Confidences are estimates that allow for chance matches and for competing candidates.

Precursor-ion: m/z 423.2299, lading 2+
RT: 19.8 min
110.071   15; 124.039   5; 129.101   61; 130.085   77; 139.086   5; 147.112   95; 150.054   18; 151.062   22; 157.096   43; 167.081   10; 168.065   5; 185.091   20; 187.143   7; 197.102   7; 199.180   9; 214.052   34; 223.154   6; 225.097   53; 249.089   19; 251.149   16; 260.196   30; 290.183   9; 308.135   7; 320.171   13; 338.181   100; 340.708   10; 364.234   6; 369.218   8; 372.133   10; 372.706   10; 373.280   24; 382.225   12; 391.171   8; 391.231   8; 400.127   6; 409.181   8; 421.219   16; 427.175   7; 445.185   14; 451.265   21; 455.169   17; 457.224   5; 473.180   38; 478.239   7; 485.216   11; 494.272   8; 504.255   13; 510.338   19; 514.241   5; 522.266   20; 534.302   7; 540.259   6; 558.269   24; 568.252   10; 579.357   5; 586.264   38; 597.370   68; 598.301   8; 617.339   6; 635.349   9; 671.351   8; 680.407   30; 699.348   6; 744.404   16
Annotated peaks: y1 (147.112), y2 (260.196), y3 (373.280), y4 (510.338), y5 (597.370), y6 (744.404), y6++ (372.706), b2 (249.089), b4 (473.180), b5 (586.264), b6 (699.348), y1-H2O (129.101), y1-NH3 (130.085), y5-H2O (579.357), y5-H2O++ (290.183), y6-CH4SO (680.407), y6-CH4SO++ (340.708), b2-CH4SO (185.091), b4-CH4SO (409.181), b4-H2O (455.169), b5-CH4SO (522.266), b5-H2O (568.252), b6-CH4SO (635.349), a4 (445.185), a5 (558.269), a6 (671.351), p-CH4SO++ (391.231), internal-SH-CO (197.102), internal-HL-CO (223.154), internal-SH (225.097), internal-HL (251.149), internal-SHL-H2O (320.171), internal-SHL (338.181), internal-HLI (364.234), internal-M(ox)SH (372.133), internal-SHLI (451.265), internal-M(ox)SHL (485.216), imm. H (110.071)
Assignment: TM(ox)SHLIK (prob. 99%)
Modified residues: oxidation on M2; Molecular formula: C36H64N10O11S; Explained intensity: 77%; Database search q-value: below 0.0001; From protein: Glyceraldehyde-3-phosphate dehydrogenase, type I (Fjoh_0228, A5FNG0); Protein's organism: Flavobacterium johnsoniae; Residues whose order the peaks leave open: none

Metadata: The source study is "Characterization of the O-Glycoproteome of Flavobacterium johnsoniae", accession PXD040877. Origin (species): Flavobacterium johnsoniae UW101. Recorded for this sample: strain: UW101; extract: SDS-PAGE gel bands, trypsin digest. Protease for the digest: trypsin. The instrument was Orbitrap Fusion Lumos.